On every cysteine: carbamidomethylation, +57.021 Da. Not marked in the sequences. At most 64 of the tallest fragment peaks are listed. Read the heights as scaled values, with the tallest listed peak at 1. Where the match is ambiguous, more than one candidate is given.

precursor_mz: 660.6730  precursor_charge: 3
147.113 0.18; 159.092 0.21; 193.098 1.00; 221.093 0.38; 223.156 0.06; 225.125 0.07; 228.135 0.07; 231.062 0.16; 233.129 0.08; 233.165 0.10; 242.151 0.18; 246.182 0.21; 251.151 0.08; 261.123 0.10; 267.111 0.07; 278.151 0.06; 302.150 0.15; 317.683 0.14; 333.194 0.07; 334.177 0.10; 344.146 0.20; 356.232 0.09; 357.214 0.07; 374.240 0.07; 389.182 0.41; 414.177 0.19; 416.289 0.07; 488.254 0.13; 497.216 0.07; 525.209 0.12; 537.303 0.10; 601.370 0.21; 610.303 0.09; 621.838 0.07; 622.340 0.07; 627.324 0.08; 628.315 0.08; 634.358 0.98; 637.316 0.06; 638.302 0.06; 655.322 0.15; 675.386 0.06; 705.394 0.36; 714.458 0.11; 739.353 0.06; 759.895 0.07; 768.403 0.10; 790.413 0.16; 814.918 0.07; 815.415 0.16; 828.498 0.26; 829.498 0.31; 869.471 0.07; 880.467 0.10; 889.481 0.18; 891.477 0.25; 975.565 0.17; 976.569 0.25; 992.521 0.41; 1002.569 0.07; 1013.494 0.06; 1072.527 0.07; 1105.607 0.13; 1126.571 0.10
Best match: GYLQFEHITWAPYQVK
Reliability: almost certain, 99%
Could also be: none close
Calculated mass: 1978.9941 Da | Explained intensity: 63% | Measured neutral mass: 1978.997 Da | Residues the ladder does not order: G1-Y2, F5-E6
Ions assigned: y1 = 147.11, immonium W = 159.09, a2 = 193.10, b2 = 221.09, internal-HI-CO = 223.16, internal-QV = 228.14, internal-PY-CO = 233.13, internal-LQ = 242.15, y2 = 246.18, internal-HI = 251.15, internal-PY = 261.12, internal-EH = 267.11, y5++ = 317.68, b3 = 334.18, y3-H2O = 356.23, y3-NH3 = 357.21, y3 = 374.24, internal-PYQ = 389.18, internal-FEH = 414.18, y8-NH3++ = 488.25, y4 = 537.30, y10++ = 621.84, y10++ M+1 = 622.34, y5 = 634.36, y6 = 705.39, y12++ = 759.90, y13-H2O++ = 814.92, y13-NH3++ = 815.42, y14++ = 880.47, y7 = 891.48, y8 = 992.52, y9 = 1105.61
Likely interfering peptide: DDLFNINAGIVK (2+, m/z 659.85): b2 = 231.06, b3 = 344.15, y4 = 416.29, y6 = 601.37, y8 = 828.50, y9 = 975.57

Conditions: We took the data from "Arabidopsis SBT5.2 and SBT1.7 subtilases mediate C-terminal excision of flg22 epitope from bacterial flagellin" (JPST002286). The digest was prepared with trypsin. Instrument used: Q Exactive. Fragmentation used: HCD.